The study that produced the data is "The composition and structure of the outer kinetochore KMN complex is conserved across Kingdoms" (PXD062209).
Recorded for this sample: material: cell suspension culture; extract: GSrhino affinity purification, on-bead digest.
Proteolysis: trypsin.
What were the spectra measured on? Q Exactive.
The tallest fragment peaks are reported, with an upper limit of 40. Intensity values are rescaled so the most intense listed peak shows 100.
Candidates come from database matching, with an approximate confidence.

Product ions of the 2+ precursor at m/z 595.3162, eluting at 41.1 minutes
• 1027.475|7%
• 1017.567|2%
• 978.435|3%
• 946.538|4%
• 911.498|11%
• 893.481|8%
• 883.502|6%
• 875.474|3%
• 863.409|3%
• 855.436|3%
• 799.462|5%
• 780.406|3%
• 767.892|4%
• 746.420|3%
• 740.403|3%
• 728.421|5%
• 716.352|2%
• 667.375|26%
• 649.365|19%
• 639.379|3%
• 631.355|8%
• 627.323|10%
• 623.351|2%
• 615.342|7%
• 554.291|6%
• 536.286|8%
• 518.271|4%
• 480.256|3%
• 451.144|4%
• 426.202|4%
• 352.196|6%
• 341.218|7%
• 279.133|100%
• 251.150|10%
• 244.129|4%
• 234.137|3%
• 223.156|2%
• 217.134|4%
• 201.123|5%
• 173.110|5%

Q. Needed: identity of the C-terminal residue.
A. Tyrosine (Y)

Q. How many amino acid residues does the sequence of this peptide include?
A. Residues: 10.

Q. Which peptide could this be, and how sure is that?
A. LHTTTLPFPY
Match confidence: very high, 99%
Alternatives: none in contention

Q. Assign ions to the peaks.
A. 223.156 a2 | 251.150 b2 | 279.133 y2 | 352.196 b3 | 426.202 y3 | 536.286 b5-H2O | 554.291 b5 | 639.379 a6 | 649.365 b6-H2O | 667.375 b6 | 746.420 b7-H2O | 883.502 a8 | 893.481 b8-H2O | 911.498 b8

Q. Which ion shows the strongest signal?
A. Ion y2 is the peak at m/z 279.133: the last 2 residues (PY), charge 1+.

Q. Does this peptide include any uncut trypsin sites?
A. No.